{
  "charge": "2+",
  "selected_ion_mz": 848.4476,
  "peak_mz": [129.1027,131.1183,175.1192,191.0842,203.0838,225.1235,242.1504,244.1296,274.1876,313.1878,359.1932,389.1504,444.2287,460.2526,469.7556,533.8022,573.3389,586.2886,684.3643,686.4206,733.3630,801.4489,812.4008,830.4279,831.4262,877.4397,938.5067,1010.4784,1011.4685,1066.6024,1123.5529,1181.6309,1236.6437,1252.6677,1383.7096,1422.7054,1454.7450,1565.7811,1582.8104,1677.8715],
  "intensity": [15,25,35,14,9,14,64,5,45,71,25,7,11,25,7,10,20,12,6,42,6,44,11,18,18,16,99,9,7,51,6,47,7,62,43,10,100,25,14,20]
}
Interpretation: LQAMADKHDIIGEVR
Match confidence: high
Elemental formula: C72H122N22O23S
Calculated mass: 1694.8774 Da
Mass error: +1.9 ppm
Matched intensity: 84%
Backbone bonds with an ion: 13 of 14
Source protein: (S)-3-amino-2-methylpropionate transaminase (gabT, A0ABY3YZA6)
Location: 361-375
What each peak is:
y13: 1454.7450
y8: 938.5067
b3: 313.1878
b2: 242.1504
y11: 1252.6677
y9: 1066.6024
y10: 1181.6309
y2: 274.1876
y7: 801.4489
y12: 1383.7096
y6: 686.4206
y1: 175.1192
y14-NH3: 1565.7811
y4: 460.2526
y5: 573.3389
b8-H2O: 877.4397
y14: 1582.8104
b2-NH3: 225.1235
b4: 444.2287
y9(2+): 533.8022
b13: 1422.7054
int(AM): 203.0838
b9: 1010.4784
y8(2+): 469.7556
b11: 1236.6437
int(AMAD): 389.1504
b10: 1123.5529
int(DK): 244.1296

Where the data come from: The biological material was derived from Streptomyces rimosus subsp. rimosus. Sample details: material: cells. Protein cleavage by trypsin. Run on Q Exactive HF. Processing: isotope clusters collapsed and converted to charge 1; other peaks left as measured.